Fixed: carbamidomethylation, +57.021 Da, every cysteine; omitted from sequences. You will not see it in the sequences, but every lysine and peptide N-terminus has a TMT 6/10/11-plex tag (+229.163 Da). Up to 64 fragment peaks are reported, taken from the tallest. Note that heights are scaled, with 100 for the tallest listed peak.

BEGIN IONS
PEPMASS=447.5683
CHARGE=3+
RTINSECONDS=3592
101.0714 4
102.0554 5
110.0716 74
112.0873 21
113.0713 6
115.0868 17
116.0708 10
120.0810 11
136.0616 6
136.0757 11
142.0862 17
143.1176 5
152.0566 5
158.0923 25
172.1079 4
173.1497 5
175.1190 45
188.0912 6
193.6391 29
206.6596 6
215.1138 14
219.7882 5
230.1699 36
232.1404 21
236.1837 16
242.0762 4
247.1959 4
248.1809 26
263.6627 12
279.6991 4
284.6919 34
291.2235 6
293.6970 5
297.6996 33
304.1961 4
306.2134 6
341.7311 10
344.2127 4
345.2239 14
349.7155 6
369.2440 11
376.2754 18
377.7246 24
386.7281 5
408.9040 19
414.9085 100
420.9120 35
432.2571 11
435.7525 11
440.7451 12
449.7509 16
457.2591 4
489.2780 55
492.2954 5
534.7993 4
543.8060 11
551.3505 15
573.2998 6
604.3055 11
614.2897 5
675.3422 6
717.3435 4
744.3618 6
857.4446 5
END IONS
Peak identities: 175.1190 = y1; 232.1404 = y2; 345.2239 = y3; 432.2571 = y4; 489.2780 = y5; 604.3055 = y6; 675.3422 = y7; 193.6391 = b1++; 158.0923 = y1-NH3; 215.1138 = y2-NH3; 744.3618 = y8-H3PO4; 857.4446 = y9-H3PO4; 284.6919 = b3-H3PO4++; 377.7246 = b5-H3PO4++; 449.7509 = b7-H3PO4++; 534.7993 = b9-H3PO4++; 414.9085 = prec-H3PO4+++; 112.0873 = imm(R-NH3); 230.1699 = intact tag
Assignment: RLS[Phospho]ADGSLGR (high)
Modifications: phosphorylation on S3 | Formula: C49[13C]4H95N17[15N]O20P | Intensity explained: 49% | Cleavages seen: 8 of 9 | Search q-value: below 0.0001 | Source protein: Ras and Rab interactor 1 (Rin1, Q921Q7) | Location: 444-453 | Species: Mus musculus | Measured neutral mass: 1339.683 Da | Residues the ladder does not order: L2-S3

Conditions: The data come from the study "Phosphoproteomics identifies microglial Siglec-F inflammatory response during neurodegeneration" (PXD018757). Sample source (organism): Mus musculus. Sample details: method: TMT labelled, phosphopeptide enrichment, LC-MS/MS. The protein sample was treated with trypsin for digestion. These are HCD spectra.